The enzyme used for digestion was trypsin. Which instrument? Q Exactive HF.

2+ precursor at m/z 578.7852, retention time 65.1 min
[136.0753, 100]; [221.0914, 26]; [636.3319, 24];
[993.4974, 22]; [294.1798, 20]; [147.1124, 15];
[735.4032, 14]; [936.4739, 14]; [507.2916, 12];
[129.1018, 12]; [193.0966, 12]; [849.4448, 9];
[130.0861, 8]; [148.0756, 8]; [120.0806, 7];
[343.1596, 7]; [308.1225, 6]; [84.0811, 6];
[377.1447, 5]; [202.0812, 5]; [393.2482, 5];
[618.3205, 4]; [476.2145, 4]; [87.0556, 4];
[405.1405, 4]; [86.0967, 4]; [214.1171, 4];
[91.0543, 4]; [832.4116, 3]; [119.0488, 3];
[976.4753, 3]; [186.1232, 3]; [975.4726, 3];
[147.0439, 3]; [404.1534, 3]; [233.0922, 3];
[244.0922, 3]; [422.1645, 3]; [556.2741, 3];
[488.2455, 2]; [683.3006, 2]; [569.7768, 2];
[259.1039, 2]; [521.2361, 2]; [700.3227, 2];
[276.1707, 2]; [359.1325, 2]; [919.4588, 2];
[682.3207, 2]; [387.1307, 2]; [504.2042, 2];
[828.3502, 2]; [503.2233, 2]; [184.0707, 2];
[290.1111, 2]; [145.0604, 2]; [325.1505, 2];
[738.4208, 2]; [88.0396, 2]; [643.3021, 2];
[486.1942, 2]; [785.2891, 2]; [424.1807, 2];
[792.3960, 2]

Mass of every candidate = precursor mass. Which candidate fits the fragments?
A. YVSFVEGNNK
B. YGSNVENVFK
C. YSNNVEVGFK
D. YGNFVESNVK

B. How many b and y ions does each candidate match? 2 for A, 13 for B, 3 for C and 4 for D.

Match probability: 99%
Assigned peaks:
m/z 136.0753: imm. Y
m/z 221.0914: b2
m/z 636.3319: y5
m/z 993.4974: y9
m/z 294.1798: y2
m/z 147.1124: y1
m/z 735.4032: y6
m/z 936.4739: y8
m/z 507.2916: y4
m/z 129.1018: y1-H2O
m/z 193.0966: a2
m/z 849.4448: y7
m/z 130.0861: y1-NH3
m/z 120.0806: imm. F
m/z 343.1596: int. NVE
m/z 308.1225: b3
m/z 84.0811: imm. K-NH3
m/z 202.0812: int. SN
m/z 393.2482: y3
m/z 618.3205: y5-H2O
m/z 87.0556: imm. N
m/z 405.1405: b4-NH3
m/z 214.1171: int. NV
m/z 832.4116: y7-NH3
m/z 976.4753: y9-NH3
m/z 186.1232: int. NV-CO
m/z 404.1534: b4-H2O
m/z 244.0922: int. EN
m/z 422.1645: b4
m/z 488.2455: y9-H2O++
m/z 569.7768: parent-H2O++
m/z 259.1039: int. GSN
m/z 521.2361: b5
m/z 276.1707: y2-H2O
m/z 919.4588: y8-NH3
m/z 504.2042: b5-NH3
m/z 503.2233: b5-H2O
m/z 184.0707: int. SN-H2O
m/z 290.1111: b3-H2O
m/z 145.0604: int. GS
m/z 325.1505: int. NVE-H2O